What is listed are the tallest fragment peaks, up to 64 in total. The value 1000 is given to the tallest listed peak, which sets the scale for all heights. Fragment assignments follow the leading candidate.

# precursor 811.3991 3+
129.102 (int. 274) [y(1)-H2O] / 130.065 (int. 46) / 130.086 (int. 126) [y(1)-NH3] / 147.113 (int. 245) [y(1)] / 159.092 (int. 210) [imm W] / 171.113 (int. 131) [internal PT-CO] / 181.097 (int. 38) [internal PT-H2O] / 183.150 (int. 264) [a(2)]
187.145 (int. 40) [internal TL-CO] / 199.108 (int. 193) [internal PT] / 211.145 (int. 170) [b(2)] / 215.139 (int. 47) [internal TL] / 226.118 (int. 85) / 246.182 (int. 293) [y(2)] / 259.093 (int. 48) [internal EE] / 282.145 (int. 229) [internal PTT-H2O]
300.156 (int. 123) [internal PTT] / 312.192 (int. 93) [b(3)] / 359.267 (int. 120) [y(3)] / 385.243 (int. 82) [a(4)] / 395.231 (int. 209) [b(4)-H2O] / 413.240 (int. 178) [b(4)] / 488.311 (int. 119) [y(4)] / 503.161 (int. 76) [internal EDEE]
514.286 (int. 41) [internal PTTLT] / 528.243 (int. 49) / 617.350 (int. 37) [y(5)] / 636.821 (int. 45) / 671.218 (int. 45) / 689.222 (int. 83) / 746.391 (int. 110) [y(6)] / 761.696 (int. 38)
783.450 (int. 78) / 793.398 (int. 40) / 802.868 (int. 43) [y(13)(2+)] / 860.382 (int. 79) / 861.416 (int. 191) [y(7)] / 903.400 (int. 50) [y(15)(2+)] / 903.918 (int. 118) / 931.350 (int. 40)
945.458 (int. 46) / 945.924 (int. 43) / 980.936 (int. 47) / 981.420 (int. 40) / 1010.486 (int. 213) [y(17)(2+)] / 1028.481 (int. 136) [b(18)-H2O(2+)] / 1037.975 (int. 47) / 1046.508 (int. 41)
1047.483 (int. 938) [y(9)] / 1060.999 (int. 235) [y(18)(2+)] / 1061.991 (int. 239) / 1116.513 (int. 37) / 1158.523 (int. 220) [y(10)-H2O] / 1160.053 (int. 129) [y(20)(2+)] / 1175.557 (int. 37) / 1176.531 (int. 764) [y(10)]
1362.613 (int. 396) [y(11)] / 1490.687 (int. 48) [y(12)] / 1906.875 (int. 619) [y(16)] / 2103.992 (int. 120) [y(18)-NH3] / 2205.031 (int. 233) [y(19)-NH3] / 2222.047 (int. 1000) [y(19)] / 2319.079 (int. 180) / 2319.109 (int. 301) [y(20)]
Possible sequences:
1. LPTTLTNSNKWEGEDEEEIVK | near certain
Modified residues: none
Chemical formula: C105H166N26O40
Calculated mass: 2431.1755 Da
Mass error: +0.0 ppm
Cleavages seen: 18 of 20
Observed mass: 2431.175 Da

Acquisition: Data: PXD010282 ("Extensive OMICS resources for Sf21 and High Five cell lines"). The study's record names Spodoptera frugiperda and Trichoplusia ni. The sample: strain: High Five; material: cells; extract: tryptic peptides, high pH reversed-phase prefractionated; method: MaxQuant Andromeda peak list, HCD FTMS. Digestion enzyme: trypsin. Fragments with a clear isotope pattern were recalculated as singly charged ions.